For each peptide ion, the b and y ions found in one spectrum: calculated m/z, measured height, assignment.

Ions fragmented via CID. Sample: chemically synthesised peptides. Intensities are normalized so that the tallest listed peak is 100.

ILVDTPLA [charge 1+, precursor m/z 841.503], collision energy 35
peak_mz 300.192, int 28, assignment y3;
peak_mz 326.244, int 2, assignment b3;
peak_mz 401.239, int 13, assignment y4;
peak_mz 441.271, int 4, assignment b4;
peak_mz 516.266, int 9, assignment y5;
peak_mz 542.318, int 100, assignment b5;
peak_mz 615.335, int 7, assignment y6;
peak_mz 639.371, int 11, assignment b6;
peak_mz 752.455, int 49, assignment b7

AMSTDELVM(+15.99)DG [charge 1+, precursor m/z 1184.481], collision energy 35
peak_mz 437.170, int 6, assignment y4;
peak_mz 506.192, int 4, assignment b5;
peak_mz 550.254, int 13, assignment y5;
peak_mz 635.234, int 5, assignment b6;
peak_mz 679.297, int 5, assignment y6;
peak_mz 748.318, int 35, assignment b7;
peak_mz 794.324, int 6, assignment y7;
peak_mz 847.387, int 98, assignment b8;
peak_mz 895.371, int 15, assignment y8;
peak_mz 982.403, int 21, assignment y9;
peak_mz 994.422, int 55, assignment b9;
peak_mz 1109.449, int 100, assignment b10;
peak_mz 1113.444, int 2, assignment y10

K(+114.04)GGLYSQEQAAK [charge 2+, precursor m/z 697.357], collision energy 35
peak_mz 218.150, int 4, assignment y2;
peak_mz 289.187, int 9, assignment y3;
peak_mz 300.167, int 19, assignment b2;
peak_mz 357.188, int 8, assignment b3;
peak_mz 381.193, int 1, assignment y7²⁺;
peak_mz 417.246, int 12, assignment y4;
peak_mz 462.725, int 2, assignment y8²⁺;
peak_mz 470.272, int 47, assignment b4;
peak_mz 489.238, int 2, assignment b8²⁺;
peak_mz 519.267, int 4, assignment y9²⁺;
peak_mz 546.288, int 22, assignment y5;
peak_mz 547.777, int 5, assignment y10²⁺;
peak_mz 576.288, int 6, assignment y11²⁺;
peak_mz 588.786, int 6, assignment b10²⁺;
peak_mz 624.304, int 9, assignment b11²⁺;
peak_mz 633.336, int 71, assignment b5;
peak_mz 674.347, int 25, assignment y6;
peak_mz 720.367, int 10, assignment b6;
peak_mz 761.379, int 85, assignment y7;
peak_mz 848.426, int 11, assignment b7;
peak_mz 924.442, int 100, assignment y8;
peak_mz 977.469, int 14, assignment b8;
peak_mz 1037.526, int 18, assignment y9;
peak_mz 1094.548, int 46, assignment y10;
peak_mz 1105.527, int 11, assignment b9;
peak_mz 1151.569, int 12, assignment y11;
peak_mz 1176.564, int 14, assignment b10;
peak_mz 1247.601, int 18, assignment b11

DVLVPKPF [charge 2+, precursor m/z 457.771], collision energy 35
peak_mz 166.086, int 5, assignment y1;
peak_mz 215.103, int 32, assignment b2;
peak_mz 263.139, int 3, assignment y2;
peak_mz 328.187, int 32, assignment b3;
peak_mz 350.723, int 12, assignment y6²⁺;
peak_mz 375.231, int 16, assignment b7²⁺;
peak_mz 391.234, int 2, assignment y3;
peak_mz 400.257, int 2, assignment y7²⁺;
peak_mz 427.255, int 69, assignment b4;
peak_mz 488.287, int 100, assignment y4;
peak_mz 587.355, int 35, assignment y5;
peak_mz 652.403, int 2, assignment b6;
peak_mz 700.439, int 75, assignment y6;
peak_mz 749.456, int 5, assignment b7

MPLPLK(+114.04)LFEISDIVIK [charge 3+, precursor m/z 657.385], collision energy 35
peak_mz 229.101, int 1, assignment b2;
peak_mz 260.197, int 4, assignment y2;
peak_mz 294.192, int 5, assignment y5²⁺;
peak_mz 342.185, int 45, assignment b3;
peak_mz 359.265, int 5, assignment y3;
peak_mz 394.250, int 3, assignment y7²⁺;
peak_mz 397.733, int 3, assignment b6²⁺;
peak_mz 439.237, int 2, assignment b4;
peak_mz 454.275, int 5, assignment b7²⁺;
peak_mz 458.771, int 1, assignment y8²⁺;
peak_mz 472.349, int 11, assignment y4;
peak_mz 527.810, int 12, assignment b8²⁺;
peak_mz 532.305, int 12, assignment y9²⁺;
peak_mz 552.321, int 20, assignment b5;
peak_mz 587.376, int 18, assignment y5;
peak_mz 588.847, int 8, assignment y10²⁺;
peak_mz 592.331, int 15, assignment b9²⁺;
peak_mz 674.408, int 66, assignment y6;
peak_mz 692.389, int 7, assignment b11²⁺;
peak_mz 709.916, int 3, assignment y11²⁺;
peak_mz 749.902, int 5, assignment b12²⁺;
peak_mz 766.458, int 2, assignment y12²⁺;
peak_mz 787.492, int 67, assignment y7;
peak_mz 794.459, int 16, assignment b6;
peak_mz 806.444, int 5, assignment b13²⁺;
peak_mz 814.985, int 50, assignment y13²⁺;
peak_mz 855.979, int 4, assignment b14²⁺;
peak_mz 907.543, int 18, assignment b7;
peak_mz 912.521, int 4, assignment b15²⁺;
peak_mz 916.535, int 58, assignment y8;
peak_mz 920.053, int 100, assignment y15²⁺;
peak_mz 1054.612, int 6, assignment b8;
peak_mz 1063.603, int 18, assignment y9;
peak_mz 1176.688, int 3, assignment y10;
peak_mz 1183.654, int 4, assignment b9

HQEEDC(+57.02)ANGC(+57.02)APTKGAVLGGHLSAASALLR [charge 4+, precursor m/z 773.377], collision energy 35
peak_mz 266.125, int 7, assignment b2;
peak_mz 288.203, int 1, assignment y2;
peak_mz 351.219, int 1, assignment y7²⁺;
peak_mz 365.880, int 1, assignment y11³⁺;
peak_mz 395.167, int 3, assignment b3;
peak_mz 401.287, int 2, assignment y3;
peak_mz 435.656, int 2, assignment b7²⁺;
peak_mz 455.605, int 2, assignment y14³⁺;
peak_mz 472.324, int 4, assignment y4;
peak_mz 492.677, int 1, assignment b8²⁺;
peak_mz 519.806, int 7, assignment y10²⁺;
peak_mz 521.188, int 10, assignment b9²⁺;
peak_mz 524.210, int 5, assignment b4;
peak_mz 548.317, int 4, assignment y11²⁺;
peak_mz 559.356, int 17, assignment y5;
peak_mz 574.672, int 1, assignment y18³⁺;
peak_mz 576.828, int 3, assignment y12²⁺;
peak_mz 601.203, int 5, assignment b10²⁺;
peak_mz 607.023, int 10, assignment y19³⁺;
peak_mz 609.258, int 1, assignment b17³⁺;
peak_mz 630.393, int 26, assignment y6;
peak_mz 633.370, int 6, assignment y13²⁺;
peak_mz 636.722, int 2, assignment b11²⁺;
peak_mz 639.237, int 14, assignment b5;
peak_mz 646.953, int 4, assignment b18³⁺;
peak_mz 665.960, int 4, assignment b19³⁺;
peak_mz 682.904, int 3, assignment y14²⁺;
peak_mz 684.046, int 5, assignment y21³⁺;
peak_mz 684.967, int 6, assignment b20³⁺;
peak_mz 685.248, int 3, assignment b12²⁺;
peak_mz 701.430, int 27, assignment y7;
peak_mz 703.053, int 20, assignment y22³⁺;
peak_mz 718.423, int 7, assignment y15²⁺;
peak_mz 730.653, int 93, assignment b21³⁺;
peak_mz 741.067, int 21, assignment y23³⁺;
peak_mz 746.933, int 29, assignment y16²⁺;
peak_mz 764.746, int 62, assignment y24³⁺;
peak_mz 788.462, int 100, assignment y8;
peak_mz 797.359, int 18, assignment b23³⁺;
peak_mz 799.268, int 5, assignment b6;
peak_mz 810.981, int 4, assignment y17²⁺;
peak_mz 818.090, int 32, assignment y25³⁺;
peak_mz 821.038, int 7, assignment b24³⁺;
peak_mz 828.331, int 2, assignment b15²⁺;
peak_mz 844.717, int 16, assignment b25³⁺;
peak_mz 856.432, int 12, assignment y26³⁺;
peak_mz 861.505, int 6, assignment y18²⁺;
peak_mz 863.849, int 4, assignment b16²⁺;
peak_mz 870.305, int 10, assignment b7;
peak_mz 873.727, int 3, assignment b26³⁺;
peak_mz 897.406, int 3, assignment b27³⁺;
peak_mz 899.446, int 22, assignment y27³⁺;
peak_mz 901.547, int 48, assignment y9;
peak_mz 910.031, int 50, assignment y19²⁺;
peak_mz 913.383, int 7, assignment b17²⁺;
peak_mz 935.101, int 3, assignment b28³⁺;
peak_mz 942.461, int 24, assignment y28³⁺;
peak_mz 945.550, int 15, assignment y20²⁺;
peak_mz 969.925, int 5, assignment b18²⁺;
peak_mz 972.796, int 4, assignment b29³⁺;
peak_mz 984.348, int 9, assignment b8;
peak_mz 985.147, int 29, assignment y29³⁺;
peak_mz 998.436, int 7, assignment b19²⁺;
peak_mz 1025.565, int 5, assignment y21²⁺;
peak_mz 1026.947, int 14, assignment b20²⁺;
peak_mz 1038.605, int 4, assignment y10;
peak_mz 1041.369, int 4, assignment b9;
peak_mz 1054.076, int 12, assignment y22²⁺;
peak_mz 1095.627, int 10, assignment y11;
peak_mz 1111.097, int 5, assignment y23²⁺;
peak_mz 1146.616, int 1, assignment y24²⁺;
peak_mz 1152.648, int 7, assignment y12;
peak_mz 1201.400, int 5, assignment b10;
peak_mz 1226.631, int 2, assignment y25²⁺;
peak_mz 1265.732, int 4, assignment y13;
peak_mz 1266.571, int 2, assignment b25²⁺;
peak_mz 1272.437, int 17, assignment b11;
peak_mz 1364.801, int 1, assignment y14;
peak_mz 1470.537, int 2, assignment b13

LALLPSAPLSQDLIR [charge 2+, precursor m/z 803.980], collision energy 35
peak_mz 298.213, int 12, assignment b3;
peak_mz 411.297, int 10, assignment b4;
peak_mz 595.381, int 1, assignment b6;
peak_mz 598.835, int 34, assignment y11²⁺;
peak_mz 655.377, int 13, assignment y12²⁺;
peak_mz 666.419, int 13, assignment b7;
peak_mz 711.919, int 3, assignment y13²⁺;
peak_mz 731.405, int 2, assignment y6;
peak_mz 763.471, int 3, assignment b8;
peak_mz 844.489, int 1, assignment y7;
peak_mz 876.555, int 2, assignment b9;
peak_mz 941.541, int 30, assignment y8;
peak_mz 1012.579, int 5, assignment y9;
peak_mz 1099.611, int 3, assignment y10;
peak_mz 1196.663, int 100, assignment y11;
peak_mz 1309.747, int 2, assignment y12;
peak_mz 1432.841, int 2, assignment b14

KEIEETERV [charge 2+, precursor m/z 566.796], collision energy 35
peak_mz 258.145, int 10, assignment b2;
peak_mz 274.187, int 12, assignment y2;
peak_mz 371.229, int 15, assignment b3;
peak_mz 403.230, int 6, assignment y3;
peak_mz 438.227, int 4, assignment y7²⁺;
peak_mz 500.271, int 35, assignment b4;
peak_mz 504.278, int 35, assignment y4;
peak_mz 508.256, int 21, assignment b8²⁺;
peak_mz 629.314, int 12, assignment b5;
peak_mz 633.320, int 40, assignment y5;
peak_mz 730.362, int 2, assignment b6;
peak_mz 762.363, int 67, assignment y6;
peak_mz 859.404, int 12, assignment b7;
peak_mz 875.447, int 96, assignment y7;
peak_mz 1004.490, int 100, assignment y8

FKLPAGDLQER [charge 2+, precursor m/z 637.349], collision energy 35
peak_mz 276.171, int 26, assignment b2;
peak_mz 389.255, int 38, assignment b3;
peak_mz 443.225, int 7, assignment y8²⁺;
peak_mz 499.767, int 21, assignment y9²⁺;
peak_mz 545.304, int 8, assignment y4;
peak_mz 557.345, int 2, assignment b5;
peak_mz 563.814, int 2, assignment y10²⁺;
peak_mz 614.366, int 1, assignment b6;
peak_mz 660.331, int 1, assignment y5;
peak_mz 717.353, int 5, assignment y6;
peak_mz 729.393, int 4, assignment b7;
peak_mz 788.390, int 4, assignment y7;
peak_mz 885.442, int 100, assignment y8;
peak_mz 998.527, int 35, assignment y9;
peak_mz 1099.578, int 1, assignment b10

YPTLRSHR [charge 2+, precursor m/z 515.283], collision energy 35
peak_mz 175.119, int 48, assignment y1;
peak_mz 261.123, int 4, assignment b2;
peak_mz 312.178, int 8, assignment y2;
peak_mz 334.701, int 5, assignment y5²⁺;
peak_mz 359.698, int 3, assignment b6²⁺;
peak_mz 362.171, int 4, assignment b3;
peak_mz 385.225, int 9, assignment y6²⁺;
peak_mz 399.210, int 19, assignment y3;
peak_mz 428.227, int 7, assignment b7²⁺;
peak_mz 433.751, int 27, assignment y7²⁺;
peak_mz 475.255, int 20, assignment b4;
peak_mz 555.311, int 3, assignment y4;
peak_mz 631.356, int 12, assignment b5;
peak_mz 668.395, int 3, assignment y5;
peak_mz 718.388, int 5, assignment b6;
peak_mz 769.443, int 5, assignment y6;
peak_mz 855.447, int 100, assignment b7;
peak_mz 866.495, int 3, assignment y7

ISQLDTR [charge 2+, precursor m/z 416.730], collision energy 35
peak_mz 175.119, int 9, assignment y1;
peak_mz 201.123, int 37, assignment b2;
peak_mz 276.167, int 77, assignment y2;
peak_mz 316.672, int 53, assignment y5²⁺;
peak_mz 329.182, int 21, assignment b3;
peak_mz 360.188, int 14, assignment y6²⁺;
peak_mz 391.194, int 43, assignment y3;
peak_mz 442.266, int 13, assignment b4;
peak_mz 504.278, int 70, assignment y4;
peak_mz 557.293, int 45, assignment b5;
peak_mz 632.336, int 100, assignment y5;
peak_mz 658.341, int 4, assignment b6;
peak_mz 719.368, int 57, assignment y6